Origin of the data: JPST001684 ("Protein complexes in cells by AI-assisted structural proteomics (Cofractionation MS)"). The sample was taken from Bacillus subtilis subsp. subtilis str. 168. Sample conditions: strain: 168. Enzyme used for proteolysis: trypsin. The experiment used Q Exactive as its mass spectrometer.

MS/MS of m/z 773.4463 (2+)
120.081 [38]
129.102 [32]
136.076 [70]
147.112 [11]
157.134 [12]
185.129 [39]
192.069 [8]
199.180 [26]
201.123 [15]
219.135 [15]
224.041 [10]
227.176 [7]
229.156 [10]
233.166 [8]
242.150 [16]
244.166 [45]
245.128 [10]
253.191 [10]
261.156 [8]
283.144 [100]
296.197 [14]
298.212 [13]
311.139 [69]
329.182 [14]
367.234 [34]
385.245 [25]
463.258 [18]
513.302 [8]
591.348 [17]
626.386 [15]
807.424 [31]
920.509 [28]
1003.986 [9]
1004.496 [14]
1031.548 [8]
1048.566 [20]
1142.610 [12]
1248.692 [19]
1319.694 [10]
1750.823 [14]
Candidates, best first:
1. LAISLQISEKPFTV (confidence 99%)
Modifications: none
Mass error: -2.2 ppm
Backbone bonds with an ion: 9 of 13
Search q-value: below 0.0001
Source protein: Uncharacterized protein YojF (yojF, O31858)
Species: Bacillus subtilis
Order taken from the database: L1-A2, S8-E9, P11-F12, T13-V14
Marked peaks:
- 120.081: imm(F)
- 157.134: a2
- 185.129: b2
- 201.123: y2-H2O
- 219.135: y2
- 298.212: b3
- 329.182: internal SLQ
- 367.234: b4-H2O
- 385.245: b4
- 463.258: y4
- 591.348: y5
- 626.386: b6
- 807.424: y7
- 920.509: y8
- 1031.548: y9-NH3
- 1048.566: y9
- 1248.692: y11